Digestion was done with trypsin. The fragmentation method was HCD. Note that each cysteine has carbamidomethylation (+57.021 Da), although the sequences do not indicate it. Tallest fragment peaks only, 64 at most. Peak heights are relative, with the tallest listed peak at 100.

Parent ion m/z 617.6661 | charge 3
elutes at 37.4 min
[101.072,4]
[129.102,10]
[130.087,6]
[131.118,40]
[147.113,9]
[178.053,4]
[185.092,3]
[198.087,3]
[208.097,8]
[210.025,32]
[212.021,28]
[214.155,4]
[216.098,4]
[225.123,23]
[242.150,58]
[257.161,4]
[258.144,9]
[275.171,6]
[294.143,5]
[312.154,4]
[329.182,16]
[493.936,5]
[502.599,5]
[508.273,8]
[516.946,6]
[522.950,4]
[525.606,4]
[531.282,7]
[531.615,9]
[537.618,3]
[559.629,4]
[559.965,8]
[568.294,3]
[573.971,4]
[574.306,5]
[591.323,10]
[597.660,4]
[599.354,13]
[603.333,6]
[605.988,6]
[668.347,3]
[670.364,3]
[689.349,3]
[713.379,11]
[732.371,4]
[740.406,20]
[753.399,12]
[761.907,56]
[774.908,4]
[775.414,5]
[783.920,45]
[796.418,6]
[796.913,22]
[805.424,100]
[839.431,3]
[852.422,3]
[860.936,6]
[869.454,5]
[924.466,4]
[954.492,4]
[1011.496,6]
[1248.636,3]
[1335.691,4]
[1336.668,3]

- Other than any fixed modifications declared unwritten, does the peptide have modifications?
  Yes - citrullination on R6.

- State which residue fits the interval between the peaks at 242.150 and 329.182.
  The interval measures 87.032 and matches serine (S), residue mass 87.032.

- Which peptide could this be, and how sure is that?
  LQSPSR[Deamidated]ARGPGGSPGGLQK
Estimated probability: 0.85
Other possibilities: n/a

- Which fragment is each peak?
  - Q immonium, 101.07
- y1-H2O, 129.10
- y1-NH3, 130.09
- y1, 147.11
- internal SP, 185.09
- internal QS-H2O, 198.09
- a2, 214.16
- internal QS, 216.10
- b2-NH3, 225.12
- b2, 242.15
- y2-H2O, 257.16
- y2-NH3, 258.14
- y2, 275.17
- b3-NH3, 312.15
- b3, 329.18
- y16+++, 508.27
- b12-H2O++, 574.31
- y13++, 591.32
- y6, 599.35
- y15++, 713.38
- b16++, 732.37
- y16-NH3++, 753.40
- y16++, 761.91
- y17-H2O++, 796.42
- y17-NH3++, 796.91
- y17++, 805.42
- y18-NH3++, 860.94
- y18++, 869.45
- y11, 954.49